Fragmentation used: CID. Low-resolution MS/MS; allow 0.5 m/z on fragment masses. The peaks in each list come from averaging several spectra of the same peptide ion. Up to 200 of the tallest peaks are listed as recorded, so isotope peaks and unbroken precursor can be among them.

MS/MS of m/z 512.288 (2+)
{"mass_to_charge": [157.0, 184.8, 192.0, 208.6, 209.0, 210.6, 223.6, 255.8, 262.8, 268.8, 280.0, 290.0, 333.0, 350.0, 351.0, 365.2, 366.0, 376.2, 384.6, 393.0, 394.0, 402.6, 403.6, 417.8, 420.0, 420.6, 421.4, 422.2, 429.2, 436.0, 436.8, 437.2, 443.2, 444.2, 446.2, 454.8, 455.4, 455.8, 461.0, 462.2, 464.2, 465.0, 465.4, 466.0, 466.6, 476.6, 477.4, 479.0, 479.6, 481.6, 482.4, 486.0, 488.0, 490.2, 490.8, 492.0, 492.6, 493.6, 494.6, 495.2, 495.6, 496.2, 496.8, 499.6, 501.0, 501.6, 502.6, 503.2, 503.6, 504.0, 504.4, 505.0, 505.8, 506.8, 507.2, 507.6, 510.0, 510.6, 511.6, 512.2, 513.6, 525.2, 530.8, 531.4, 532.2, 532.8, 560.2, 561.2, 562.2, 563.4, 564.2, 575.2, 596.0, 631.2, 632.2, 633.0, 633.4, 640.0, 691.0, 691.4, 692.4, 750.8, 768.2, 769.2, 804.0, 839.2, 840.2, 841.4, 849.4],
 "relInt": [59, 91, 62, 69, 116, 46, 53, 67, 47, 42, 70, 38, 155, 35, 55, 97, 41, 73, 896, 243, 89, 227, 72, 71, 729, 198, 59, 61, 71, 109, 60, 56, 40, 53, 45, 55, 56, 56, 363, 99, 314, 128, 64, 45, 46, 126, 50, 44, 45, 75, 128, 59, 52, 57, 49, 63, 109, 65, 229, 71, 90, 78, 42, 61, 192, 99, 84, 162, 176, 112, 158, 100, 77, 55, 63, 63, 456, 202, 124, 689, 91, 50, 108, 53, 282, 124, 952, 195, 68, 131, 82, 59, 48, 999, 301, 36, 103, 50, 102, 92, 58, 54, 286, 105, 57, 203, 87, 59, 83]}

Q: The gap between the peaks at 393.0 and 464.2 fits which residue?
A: It works out to 71.2, which fits alanine (A) (residue mass 71.0).

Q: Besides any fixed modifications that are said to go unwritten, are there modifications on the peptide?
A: No, none to report.

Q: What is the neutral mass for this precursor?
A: 1022.561 Da, obtained as 2 × (m/z − 1.00728).

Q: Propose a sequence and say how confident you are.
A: ALAHAVQSAR (firm, 99%)

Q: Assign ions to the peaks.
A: 184.8 is b2, 333.0 is y3, 384.6 is y7²⁺, 393.0 is b4, 394.0 is b4 iso1, 420.0 is y8²⁺, 461.0 is y4, 464.2 is b5, 476.6 is y9²⁺, 503.2 is prec-H2O²⁺, 560.2 is y5, 561.2 is y5 iso1, 631.2 is y6, 632.2 is y6 iso1, 691.4 is b7, 768.2 is y7, 769.2 is y7 iso1, 839.2 is y8, 840.2 is y8 iso1, 849.4 is b9